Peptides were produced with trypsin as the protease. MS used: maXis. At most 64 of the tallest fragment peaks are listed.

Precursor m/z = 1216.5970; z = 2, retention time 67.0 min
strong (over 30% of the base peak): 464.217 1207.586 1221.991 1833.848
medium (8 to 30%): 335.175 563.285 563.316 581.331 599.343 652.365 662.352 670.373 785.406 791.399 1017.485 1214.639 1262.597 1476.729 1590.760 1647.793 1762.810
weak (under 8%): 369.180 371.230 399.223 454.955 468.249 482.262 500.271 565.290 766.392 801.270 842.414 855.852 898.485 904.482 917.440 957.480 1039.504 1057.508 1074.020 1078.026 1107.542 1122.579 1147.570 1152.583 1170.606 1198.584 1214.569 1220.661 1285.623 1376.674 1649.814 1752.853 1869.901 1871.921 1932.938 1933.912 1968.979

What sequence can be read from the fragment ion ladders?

The neutral mass of the precursor (m/z 1216.5970, 2+) is 2431.179 Da.

The y series is read from the C-terminus and starts from water plus a proton (19.018):
y? 335.175: +316.157 = a stretch that the mass alone does not identify
y? 464.217: +129.042 = E
y? 563.285: +99.068 = V
y? 662.352: +99.067 = V
y? 791.399: +129.047 = E
y? 904.482: +113.083 = L/I
y? 1147.570: +243.088 = a gap consistent with D + Q, or E + N, or G + W
y? 1262.597: +115.027 = D
y? 1476.729: +214.132 = a gap consistent with L/I + T
y? 1590.760: +114.031 = N
y? 1647.793: +57.033 = G
y? 1762.810: +115.017 = D
y? 1833.848: +71.038 = A
Spacing between the final y ion and MH+: 598.34 = a stretch that the mass alone does not identify

b series from the N-terminal end, starting value H+ (1.007):
b? 399.223: +398.216 = a stretch that the mass alone does not identify
b? 500.271: +101.048 = T
b? 599.343: +99.072 = V
b? 670.373: +71.030 = A
b? 785.406: +115.033 = D
b? 842.414: +57.008 = G
b? 1057.508: +215.094 = a gap consistent with N + T, or Q + S
b? 1170.606: +113.098 = L/I
b? 1285.623: +115.017 = D
b? 1869.901: +584.278 = a stretch that the mass alone does not identify
b? 1968.979: +99.078 = V

The complement of y 1476.729 lies 101.04 from b 1057.508: T

What the steps support is [gap 398.216]TVADGNTLD[gap 243.088]LEVVE[gap 316.157]; they leave the rest open. Any L could be I.

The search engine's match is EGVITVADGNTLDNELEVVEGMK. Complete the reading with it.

398.216 Da is EGVI, whose residues add up to 398.217.
243.088 Da is NE, whose residues add up to 243.086.
316.157 Da is GMK, whose residues add up to 316.157.
The peptide's calculated mass is 2431.179 Da.

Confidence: very high, 99%
Peak assignments: 335.175 y3; 464.217 y4; 563.285 y5; 662.352 y6; 791.399 y7; 904.482 y8; 1147.570 y10; 1262.597 y11; 1476.729 y13; 1590.760 y14; 1647.793 y15; 1762.810 y16; 1833.848 y17; 917.440 y17^2; 1932.938 y18; 1017.485 y19^2; 1074.020 y20^2; 399.223 b4; 500.271 b5; 599.343 b6; 670.373 b7; 785.406 b8; 842.414 b9; 1057.508 b11; 1170.606 b12; 1285.623 b13; 1869.901 b18; 1968.979 b19; 482.262 b5-18; 581.331 b6-18; 652.365 b7-18; 1039.504 b11-18; 1152.583 b12-18; 1752.853 b17-18; 371.230 a4; 1207.586 precursor-18^2